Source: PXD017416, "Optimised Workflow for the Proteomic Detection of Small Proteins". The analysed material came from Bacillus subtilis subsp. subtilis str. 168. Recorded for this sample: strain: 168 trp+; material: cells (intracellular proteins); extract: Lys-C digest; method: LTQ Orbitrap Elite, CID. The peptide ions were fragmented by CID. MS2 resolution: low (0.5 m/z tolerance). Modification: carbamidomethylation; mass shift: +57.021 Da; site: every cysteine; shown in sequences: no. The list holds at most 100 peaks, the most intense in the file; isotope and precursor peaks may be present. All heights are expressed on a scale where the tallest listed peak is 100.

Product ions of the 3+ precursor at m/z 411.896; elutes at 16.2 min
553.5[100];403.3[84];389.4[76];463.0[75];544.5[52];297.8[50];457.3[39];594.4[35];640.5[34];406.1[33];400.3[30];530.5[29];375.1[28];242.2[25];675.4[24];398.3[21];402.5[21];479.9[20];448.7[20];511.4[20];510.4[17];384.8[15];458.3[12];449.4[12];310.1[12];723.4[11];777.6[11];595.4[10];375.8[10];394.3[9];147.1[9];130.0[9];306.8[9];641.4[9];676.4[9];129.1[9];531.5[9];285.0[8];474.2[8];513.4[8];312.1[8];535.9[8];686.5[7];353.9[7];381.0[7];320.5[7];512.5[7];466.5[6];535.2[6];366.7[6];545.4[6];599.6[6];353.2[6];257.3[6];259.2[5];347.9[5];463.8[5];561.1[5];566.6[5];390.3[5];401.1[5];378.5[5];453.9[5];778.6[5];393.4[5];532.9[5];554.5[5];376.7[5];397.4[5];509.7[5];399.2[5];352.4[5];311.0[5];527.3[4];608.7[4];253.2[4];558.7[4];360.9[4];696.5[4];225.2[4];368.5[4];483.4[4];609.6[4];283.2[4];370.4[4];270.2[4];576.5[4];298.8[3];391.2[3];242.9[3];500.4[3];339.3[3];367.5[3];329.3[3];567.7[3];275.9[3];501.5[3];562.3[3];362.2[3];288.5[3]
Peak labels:
147.1 → y1
310.1 → y2
457.3 → y3
594.4 → y4
297.8 → y4^2+
723.4 → y5
362.2 → y5^2+
270.2 → b2
398.3 → b3
511.4 → b4
640.5 → b5
777.6 → b6
389.4 → b6^2+
463.0 → b7^2+
544.5 → b8^2+
129.1 → y1-H2O
242.2 → a2 or y5^3+
406.1 → precursor-H2O^3+
399.2 → b3 13C
458.3 → y3 13C
512.5 → b4 13C
595.4 → y4 13C
641.4 → b5 13C
778.6 → b6 13C
Candidates, best first:
#1 LRQIEHFYK | 0.99
Molecular formula: C58H88N16O14
Calculated mass: 1232.6666 Da
Matched intensity: 43%
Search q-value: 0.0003
Source protein: Vegetative catalase (katA, P26901)
Observed mass: 1232.666 Da
Order not shown by the fragments: L1-R2